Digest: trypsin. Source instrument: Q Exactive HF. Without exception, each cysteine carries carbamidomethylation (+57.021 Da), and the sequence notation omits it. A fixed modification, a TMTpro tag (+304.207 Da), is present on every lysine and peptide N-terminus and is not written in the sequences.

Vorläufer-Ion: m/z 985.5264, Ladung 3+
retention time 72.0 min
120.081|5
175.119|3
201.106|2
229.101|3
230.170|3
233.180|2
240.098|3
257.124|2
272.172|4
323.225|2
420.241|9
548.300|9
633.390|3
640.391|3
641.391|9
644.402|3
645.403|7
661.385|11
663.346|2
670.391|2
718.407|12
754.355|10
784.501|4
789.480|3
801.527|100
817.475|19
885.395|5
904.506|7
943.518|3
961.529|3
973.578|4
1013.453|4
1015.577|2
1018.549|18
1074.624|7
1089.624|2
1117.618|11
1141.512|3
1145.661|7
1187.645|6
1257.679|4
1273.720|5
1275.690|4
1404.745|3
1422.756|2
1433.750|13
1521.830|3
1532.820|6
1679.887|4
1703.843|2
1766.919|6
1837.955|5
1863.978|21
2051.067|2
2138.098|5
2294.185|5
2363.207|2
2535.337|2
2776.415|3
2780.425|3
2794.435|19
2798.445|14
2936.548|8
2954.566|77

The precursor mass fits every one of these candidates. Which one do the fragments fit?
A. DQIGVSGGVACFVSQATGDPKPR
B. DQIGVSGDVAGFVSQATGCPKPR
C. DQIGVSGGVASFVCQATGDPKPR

Choice C, DQIGVSGGVASFVCQATGDPKPR. Per candidate, the matched b and y ions number 23 for A, 15 for B and 28 for C.

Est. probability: 99%
Peak identities:
- 175.119: y1
- 272.172: y2
- 801.527: y4
- 973.578: y6
- 1074.624: y7
- 1145.661: y8
- 1273.720: y9
- 1433.750: y10
- 1532.820: y11
- 1679.887: y12
- 1766.919: y13
- 1837.955: y14
- 2051.067: y17
- 2138.098: y18
- 2294.185: y20
- 2535.337: y22
- 420.241: b1
- 548.300: b2
- 661.385: b3
- 718.407: b4
- 817.475: b5
- 904.506: b6
- 961.529: b7
- 1018.549: b8
- 1117.618: b9
- 1275.690: b11
- 1422.756: b12
- 1521.830: b13
- 784.501: y4-17
- 943.518: b7-18
- 1257.679: b11-18
- 1404.745: b12-18
- 633.390: a3
- 789.480: a5
- 1089.624: a9
- 2954.566: prec
- 120.081: imm(F)